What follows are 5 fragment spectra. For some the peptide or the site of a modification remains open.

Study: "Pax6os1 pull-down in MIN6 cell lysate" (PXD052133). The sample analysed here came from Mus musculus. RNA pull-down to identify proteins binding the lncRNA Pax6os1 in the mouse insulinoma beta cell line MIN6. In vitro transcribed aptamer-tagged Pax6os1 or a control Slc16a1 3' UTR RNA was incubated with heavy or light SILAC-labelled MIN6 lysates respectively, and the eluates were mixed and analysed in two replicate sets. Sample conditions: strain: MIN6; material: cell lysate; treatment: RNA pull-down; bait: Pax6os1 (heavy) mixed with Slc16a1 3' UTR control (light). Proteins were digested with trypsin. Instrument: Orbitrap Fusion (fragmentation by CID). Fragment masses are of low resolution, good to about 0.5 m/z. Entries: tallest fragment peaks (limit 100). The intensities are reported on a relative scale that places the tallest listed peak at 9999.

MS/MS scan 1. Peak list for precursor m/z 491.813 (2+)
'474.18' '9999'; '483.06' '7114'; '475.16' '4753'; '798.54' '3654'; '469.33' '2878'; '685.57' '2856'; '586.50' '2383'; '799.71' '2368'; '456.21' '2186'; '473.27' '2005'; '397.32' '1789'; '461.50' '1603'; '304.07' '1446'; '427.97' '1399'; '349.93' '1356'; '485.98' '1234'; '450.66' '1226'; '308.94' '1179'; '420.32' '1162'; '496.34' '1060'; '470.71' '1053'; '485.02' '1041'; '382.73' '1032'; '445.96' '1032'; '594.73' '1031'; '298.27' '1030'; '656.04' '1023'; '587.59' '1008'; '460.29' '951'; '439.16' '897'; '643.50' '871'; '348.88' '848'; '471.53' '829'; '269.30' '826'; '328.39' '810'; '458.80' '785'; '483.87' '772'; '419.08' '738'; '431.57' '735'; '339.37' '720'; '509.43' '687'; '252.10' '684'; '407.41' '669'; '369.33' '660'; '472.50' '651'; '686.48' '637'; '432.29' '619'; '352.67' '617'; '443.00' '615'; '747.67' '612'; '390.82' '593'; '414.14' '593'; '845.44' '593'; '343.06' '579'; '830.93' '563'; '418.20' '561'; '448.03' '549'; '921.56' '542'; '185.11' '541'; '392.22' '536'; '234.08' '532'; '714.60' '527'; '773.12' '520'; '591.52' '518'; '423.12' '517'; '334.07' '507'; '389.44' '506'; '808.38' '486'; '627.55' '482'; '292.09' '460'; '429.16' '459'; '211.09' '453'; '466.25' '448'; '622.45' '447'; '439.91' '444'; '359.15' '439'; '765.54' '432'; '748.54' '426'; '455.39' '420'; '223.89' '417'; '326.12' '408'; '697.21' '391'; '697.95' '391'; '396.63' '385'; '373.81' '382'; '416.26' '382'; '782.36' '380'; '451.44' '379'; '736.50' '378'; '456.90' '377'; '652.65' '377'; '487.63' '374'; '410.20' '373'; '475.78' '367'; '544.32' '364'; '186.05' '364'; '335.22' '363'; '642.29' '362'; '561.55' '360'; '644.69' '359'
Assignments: 269.30 -> y2, 586.50 -> y5, 685.57 -> y6, 798.54 -> y7, 185.11 -> b2, 298.27 -> b3, 397.32 -> b4, 496.34 -> b5, 643.50 -> b6, 469.33 -> y4-18, 483.06 -> precursor-18^2+, 587.59 -> y5 isotope, 644.69 -> b6 isotope, 799.71 -> y7 isotope
Match: AILVVFANK(+8.01) 99%
Calculated mass: 981.6103 Da
Backbone bonds with an ion: 6 of 8
Taxon: Mus musculus

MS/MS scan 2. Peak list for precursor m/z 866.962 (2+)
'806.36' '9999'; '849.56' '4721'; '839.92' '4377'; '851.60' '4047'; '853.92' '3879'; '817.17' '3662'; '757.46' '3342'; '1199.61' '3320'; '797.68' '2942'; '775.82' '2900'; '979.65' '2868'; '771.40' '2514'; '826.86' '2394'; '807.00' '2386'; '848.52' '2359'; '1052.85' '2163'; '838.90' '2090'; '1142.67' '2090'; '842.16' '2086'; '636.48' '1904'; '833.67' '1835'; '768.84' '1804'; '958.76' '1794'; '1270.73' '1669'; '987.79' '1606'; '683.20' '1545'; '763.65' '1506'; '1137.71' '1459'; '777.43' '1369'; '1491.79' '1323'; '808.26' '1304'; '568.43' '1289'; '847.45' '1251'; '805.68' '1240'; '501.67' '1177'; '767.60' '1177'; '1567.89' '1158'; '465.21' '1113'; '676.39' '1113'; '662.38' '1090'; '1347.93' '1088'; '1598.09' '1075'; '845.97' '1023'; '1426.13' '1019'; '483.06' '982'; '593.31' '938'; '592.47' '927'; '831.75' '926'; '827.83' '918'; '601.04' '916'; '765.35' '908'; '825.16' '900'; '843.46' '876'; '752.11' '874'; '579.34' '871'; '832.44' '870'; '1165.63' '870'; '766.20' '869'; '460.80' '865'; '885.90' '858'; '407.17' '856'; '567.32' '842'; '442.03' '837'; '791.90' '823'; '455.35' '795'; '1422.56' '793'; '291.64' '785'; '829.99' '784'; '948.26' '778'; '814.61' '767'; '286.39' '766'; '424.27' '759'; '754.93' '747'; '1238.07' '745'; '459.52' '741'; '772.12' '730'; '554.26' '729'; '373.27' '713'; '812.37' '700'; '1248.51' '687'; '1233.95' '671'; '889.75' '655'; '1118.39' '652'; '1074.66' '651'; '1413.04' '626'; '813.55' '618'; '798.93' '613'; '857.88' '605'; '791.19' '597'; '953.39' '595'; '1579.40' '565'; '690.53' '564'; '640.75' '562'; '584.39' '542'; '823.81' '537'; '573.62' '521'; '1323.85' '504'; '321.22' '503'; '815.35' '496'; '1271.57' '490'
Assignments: 636.48 -> y5, 765.35 -> y6, 979.65 -> y8, 1142.67 -> y9, 1199.61 -> y10, 1270.73 -> y11, 763.65 -> y14^2+, 798.93 -> y15^2+, 321.22 -> b3, 1347.93 -> b13, 1323.85 -> y12-18, 851.60 -> b9-18, 1271.57 -> y11 isotope
Match: K(+8.01)ALAAAGYDVEK(+8.01)NNSR(+10.01) 99%
Calculated mass: 1731.9114 Da
Backbone bonds with an ion: 10 of 15

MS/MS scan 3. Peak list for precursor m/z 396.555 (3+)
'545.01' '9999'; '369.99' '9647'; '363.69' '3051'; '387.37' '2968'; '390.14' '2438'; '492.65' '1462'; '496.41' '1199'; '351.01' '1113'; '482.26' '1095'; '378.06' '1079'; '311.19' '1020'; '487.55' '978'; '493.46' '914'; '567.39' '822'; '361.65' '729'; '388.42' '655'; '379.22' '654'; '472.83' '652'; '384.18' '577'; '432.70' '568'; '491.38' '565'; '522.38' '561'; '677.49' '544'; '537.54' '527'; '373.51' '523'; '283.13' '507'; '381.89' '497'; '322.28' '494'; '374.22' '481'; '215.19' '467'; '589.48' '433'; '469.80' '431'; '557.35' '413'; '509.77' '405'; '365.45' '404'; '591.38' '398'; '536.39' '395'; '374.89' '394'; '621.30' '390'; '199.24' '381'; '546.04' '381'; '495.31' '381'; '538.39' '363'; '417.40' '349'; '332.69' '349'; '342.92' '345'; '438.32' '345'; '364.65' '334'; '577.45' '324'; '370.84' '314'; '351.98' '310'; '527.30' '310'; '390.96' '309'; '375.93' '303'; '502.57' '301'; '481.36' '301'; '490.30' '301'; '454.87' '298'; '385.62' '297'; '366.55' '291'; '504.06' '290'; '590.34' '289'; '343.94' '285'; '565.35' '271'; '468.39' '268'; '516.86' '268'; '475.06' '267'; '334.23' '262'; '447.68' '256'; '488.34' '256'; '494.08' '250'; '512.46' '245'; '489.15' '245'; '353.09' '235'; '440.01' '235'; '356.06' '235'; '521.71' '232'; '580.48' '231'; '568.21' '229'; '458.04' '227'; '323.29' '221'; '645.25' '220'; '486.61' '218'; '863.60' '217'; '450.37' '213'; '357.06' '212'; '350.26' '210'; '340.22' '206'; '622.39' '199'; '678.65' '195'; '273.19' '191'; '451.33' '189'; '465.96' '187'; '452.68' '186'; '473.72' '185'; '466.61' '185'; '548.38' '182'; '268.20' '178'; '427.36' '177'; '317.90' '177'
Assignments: 621.30 -> y5, 311.19 -> y5^2+, 496.41 -> y8^2+, 545.01 -> y9^2+, 363.69 -> y9^3+, 438.32 -> b4, 567.39 -> b5, 487.55 -> y8-18^2+, 568.21 -> b5 isotope, 622.39 -> y5 isotope
Match: VPQIEVETHK(+8.01) 95%
Calculated mass: 1186.6437 Da
Backbone bonds with an ion: 4 of 9
Taxon: Mus musculus

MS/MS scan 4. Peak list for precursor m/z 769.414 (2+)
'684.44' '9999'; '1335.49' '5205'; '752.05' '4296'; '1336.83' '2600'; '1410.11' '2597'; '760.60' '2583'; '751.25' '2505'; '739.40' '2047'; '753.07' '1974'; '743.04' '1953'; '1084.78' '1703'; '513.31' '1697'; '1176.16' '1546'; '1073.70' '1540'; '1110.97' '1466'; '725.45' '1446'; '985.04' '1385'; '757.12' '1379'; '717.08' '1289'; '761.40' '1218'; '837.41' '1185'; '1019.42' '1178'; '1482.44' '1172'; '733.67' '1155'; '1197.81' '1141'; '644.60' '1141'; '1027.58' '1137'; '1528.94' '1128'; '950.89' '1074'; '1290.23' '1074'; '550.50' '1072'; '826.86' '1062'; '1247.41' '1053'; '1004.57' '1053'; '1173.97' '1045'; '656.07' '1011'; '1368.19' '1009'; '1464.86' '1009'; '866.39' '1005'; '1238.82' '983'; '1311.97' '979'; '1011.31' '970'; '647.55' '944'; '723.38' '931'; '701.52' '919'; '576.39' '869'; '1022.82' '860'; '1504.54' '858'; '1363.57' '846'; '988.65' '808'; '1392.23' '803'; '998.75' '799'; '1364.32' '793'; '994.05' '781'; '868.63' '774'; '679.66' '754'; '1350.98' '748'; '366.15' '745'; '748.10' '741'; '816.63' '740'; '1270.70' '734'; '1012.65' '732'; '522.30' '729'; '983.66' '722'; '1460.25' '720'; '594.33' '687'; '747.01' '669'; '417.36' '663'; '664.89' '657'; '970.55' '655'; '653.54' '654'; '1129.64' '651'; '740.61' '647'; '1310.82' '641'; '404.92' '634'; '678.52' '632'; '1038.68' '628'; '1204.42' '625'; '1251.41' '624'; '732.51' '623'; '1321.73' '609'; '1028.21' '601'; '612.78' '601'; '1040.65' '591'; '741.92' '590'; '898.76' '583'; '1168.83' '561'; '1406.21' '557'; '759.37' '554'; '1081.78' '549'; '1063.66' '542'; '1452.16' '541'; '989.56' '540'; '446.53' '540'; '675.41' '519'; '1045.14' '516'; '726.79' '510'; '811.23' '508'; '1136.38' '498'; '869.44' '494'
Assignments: 983.66 -> y8, 1197.81 -> y10, 1310.82 -> y11, 656.07 -> y11^2+, 594.33 -> y5-18, 723.38 -> y6-17, 760.60 -> precursor-18^2+
Match: NILLTNEQLENAR(+10.01) 80%

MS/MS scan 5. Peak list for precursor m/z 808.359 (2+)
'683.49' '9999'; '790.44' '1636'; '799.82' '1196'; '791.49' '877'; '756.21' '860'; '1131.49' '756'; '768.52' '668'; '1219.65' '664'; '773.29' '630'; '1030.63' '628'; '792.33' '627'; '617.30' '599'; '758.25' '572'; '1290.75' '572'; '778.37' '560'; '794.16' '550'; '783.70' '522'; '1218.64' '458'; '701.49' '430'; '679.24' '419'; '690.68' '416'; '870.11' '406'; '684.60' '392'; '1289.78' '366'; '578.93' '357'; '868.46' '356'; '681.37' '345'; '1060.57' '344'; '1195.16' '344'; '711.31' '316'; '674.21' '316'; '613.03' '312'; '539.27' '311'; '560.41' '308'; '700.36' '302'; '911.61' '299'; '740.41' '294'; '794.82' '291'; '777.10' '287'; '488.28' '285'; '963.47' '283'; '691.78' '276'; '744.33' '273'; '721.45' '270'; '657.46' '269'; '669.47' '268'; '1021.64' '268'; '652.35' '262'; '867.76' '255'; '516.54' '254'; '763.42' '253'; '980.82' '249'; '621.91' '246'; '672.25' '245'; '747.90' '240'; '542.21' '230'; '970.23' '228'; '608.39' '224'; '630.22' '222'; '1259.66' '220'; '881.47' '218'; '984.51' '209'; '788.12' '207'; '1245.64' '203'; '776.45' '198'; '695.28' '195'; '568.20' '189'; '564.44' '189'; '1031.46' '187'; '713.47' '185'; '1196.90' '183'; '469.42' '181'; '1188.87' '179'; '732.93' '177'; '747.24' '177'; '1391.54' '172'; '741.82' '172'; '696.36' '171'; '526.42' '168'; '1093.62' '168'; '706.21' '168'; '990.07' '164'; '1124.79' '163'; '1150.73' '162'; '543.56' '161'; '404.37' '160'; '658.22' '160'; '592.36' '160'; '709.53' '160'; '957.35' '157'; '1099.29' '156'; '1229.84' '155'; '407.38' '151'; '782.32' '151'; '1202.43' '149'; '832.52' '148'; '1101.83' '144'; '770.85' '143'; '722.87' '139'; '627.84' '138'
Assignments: 488.28 -> y4, 617.30 -> y5, 1030.63 -> y8, 1131.49 -> y9, 1218.64 -> y10, 1289.78 -> y11, 763.42 -> y6-17, 1031.46 -> y8 isotope
Match: TPQASTYSYETSDR(+10.01) 90%
Calculated mass: 1614.7037 Da
Backbone bonds with an ion: 6 of 13
Taxon: Mus musculus